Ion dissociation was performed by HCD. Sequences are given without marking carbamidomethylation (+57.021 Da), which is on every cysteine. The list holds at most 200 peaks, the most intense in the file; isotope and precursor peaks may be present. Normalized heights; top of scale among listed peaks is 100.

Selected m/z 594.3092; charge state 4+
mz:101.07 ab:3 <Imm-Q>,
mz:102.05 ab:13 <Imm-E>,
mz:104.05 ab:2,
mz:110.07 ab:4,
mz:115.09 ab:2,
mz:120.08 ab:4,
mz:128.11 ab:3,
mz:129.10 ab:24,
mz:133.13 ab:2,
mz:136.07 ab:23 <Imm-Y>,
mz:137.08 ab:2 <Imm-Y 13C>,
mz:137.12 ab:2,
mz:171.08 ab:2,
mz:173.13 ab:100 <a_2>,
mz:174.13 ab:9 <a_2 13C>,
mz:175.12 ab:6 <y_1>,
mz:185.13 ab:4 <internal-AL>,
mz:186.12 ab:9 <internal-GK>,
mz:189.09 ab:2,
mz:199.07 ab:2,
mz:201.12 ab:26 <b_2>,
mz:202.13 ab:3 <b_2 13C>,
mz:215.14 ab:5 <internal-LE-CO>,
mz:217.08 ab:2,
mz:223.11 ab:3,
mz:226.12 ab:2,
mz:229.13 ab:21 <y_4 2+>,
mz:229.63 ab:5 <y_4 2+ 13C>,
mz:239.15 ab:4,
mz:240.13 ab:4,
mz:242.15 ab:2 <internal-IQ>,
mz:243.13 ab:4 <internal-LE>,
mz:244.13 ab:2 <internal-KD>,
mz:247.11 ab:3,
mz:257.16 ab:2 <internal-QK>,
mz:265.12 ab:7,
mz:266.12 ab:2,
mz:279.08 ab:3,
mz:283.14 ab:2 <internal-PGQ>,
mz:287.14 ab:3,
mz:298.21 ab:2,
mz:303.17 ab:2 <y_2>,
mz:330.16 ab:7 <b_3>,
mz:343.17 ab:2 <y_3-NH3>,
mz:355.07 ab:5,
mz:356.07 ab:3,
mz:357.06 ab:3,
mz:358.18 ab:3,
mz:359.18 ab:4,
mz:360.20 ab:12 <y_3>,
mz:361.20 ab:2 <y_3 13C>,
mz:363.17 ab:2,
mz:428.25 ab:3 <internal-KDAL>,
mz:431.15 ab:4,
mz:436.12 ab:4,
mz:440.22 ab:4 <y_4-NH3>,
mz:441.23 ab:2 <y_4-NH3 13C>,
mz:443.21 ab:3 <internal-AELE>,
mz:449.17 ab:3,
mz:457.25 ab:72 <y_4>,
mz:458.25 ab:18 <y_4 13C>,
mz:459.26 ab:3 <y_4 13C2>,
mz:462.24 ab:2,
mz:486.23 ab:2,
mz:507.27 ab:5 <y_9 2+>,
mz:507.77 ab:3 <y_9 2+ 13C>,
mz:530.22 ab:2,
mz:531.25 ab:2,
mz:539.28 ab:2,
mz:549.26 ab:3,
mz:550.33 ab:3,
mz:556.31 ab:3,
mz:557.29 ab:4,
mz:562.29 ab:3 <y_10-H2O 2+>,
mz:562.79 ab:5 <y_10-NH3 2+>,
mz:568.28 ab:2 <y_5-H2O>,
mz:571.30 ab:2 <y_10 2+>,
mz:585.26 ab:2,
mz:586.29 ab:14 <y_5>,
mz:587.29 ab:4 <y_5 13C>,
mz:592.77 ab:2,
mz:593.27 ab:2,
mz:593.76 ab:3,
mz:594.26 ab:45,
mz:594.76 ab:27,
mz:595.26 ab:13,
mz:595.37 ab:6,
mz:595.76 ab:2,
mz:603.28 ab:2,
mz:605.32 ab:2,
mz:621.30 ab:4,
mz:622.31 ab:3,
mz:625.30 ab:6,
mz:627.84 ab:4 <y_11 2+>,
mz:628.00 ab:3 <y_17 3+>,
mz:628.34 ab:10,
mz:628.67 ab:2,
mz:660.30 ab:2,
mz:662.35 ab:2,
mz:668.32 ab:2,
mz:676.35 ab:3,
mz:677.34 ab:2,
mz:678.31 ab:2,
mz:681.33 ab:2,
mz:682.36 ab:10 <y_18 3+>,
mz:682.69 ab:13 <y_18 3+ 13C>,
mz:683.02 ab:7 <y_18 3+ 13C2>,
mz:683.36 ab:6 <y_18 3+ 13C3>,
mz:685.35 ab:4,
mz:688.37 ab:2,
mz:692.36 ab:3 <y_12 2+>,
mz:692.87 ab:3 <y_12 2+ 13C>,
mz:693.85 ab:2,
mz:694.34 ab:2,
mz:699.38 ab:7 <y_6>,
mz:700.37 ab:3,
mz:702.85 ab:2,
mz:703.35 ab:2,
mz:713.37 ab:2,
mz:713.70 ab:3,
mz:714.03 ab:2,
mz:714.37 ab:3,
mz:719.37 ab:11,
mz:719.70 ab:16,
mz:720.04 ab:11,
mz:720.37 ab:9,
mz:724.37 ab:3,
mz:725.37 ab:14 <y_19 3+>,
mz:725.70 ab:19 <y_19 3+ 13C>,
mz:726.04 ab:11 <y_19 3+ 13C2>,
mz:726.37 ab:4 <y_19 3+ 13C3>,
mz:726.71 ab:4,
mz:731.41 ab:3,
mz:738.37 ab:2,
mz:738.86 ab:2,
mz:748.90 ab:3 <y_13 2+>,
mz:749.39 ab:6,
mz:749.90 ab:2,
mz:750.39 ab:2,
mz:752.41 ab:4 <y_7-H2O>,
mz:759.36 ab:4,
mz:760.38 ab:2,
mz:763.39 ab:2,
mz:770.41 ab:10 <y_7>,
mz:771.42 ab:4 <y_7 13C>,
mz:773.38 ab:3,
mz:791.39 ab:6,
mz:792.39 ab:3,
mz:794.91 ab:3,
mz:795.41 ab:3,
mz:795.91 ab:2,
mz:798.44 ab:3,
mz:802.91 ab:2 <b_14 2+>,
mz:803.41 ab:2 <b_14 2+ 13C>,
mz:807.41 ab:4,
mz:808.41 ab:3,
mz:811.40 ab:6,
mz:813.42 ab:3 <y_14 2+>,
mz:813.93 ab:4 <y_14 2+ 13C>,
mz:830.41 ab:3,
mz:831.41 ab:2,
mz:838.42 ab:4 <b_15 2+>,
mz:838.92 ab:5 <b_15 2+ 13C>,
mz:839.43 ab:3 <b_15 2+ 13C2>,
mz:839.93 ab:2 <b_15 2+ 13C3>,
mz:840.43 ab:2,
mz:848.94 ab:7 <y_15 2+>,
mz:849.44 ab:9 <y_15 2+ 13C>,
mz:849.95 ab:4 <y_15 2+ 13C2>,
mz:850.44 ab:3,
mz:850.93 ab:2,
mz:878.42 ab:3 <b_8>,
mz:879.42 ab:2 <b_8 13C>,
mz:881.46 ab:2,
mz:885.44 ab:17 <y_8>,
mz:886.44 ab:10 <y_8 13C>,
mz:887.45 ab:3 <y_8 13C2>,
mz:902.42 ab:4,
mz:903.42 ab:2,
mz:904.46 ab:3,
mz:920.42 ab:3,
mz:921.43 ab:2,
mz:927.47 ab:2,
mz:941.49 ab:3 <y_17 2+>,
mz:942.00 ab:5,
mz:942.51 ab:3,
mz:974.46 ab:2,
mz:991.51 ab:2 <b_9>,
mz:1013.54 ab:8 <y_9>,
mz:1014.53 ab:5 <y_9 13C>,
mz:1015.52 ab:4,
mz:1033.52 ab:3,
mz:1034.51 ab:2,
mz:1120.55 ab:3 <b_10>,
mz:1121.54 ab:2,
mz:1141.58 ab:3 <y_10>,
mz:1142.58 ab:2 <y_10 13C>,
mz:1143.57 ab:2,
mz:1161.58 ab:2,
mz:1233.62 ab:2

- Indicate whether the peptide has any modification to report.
  No, nothing to report.

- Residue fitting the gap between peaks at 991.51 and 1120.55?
  The gap comes to 129.04. The residue that fits is glutamate (E), residue mass 129.04.

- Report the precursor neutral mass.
  The m/z less the proton mass (1.00728), all multiplied by 4, is 2373.208 Da.

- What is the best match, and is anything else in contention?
  SLEYGKAELEIQKDALEPGQR (confidence 0.99)

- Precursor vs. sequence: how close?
  The calculated m/z equals 594.3117; accordingly, the error equals -4.2 ppm.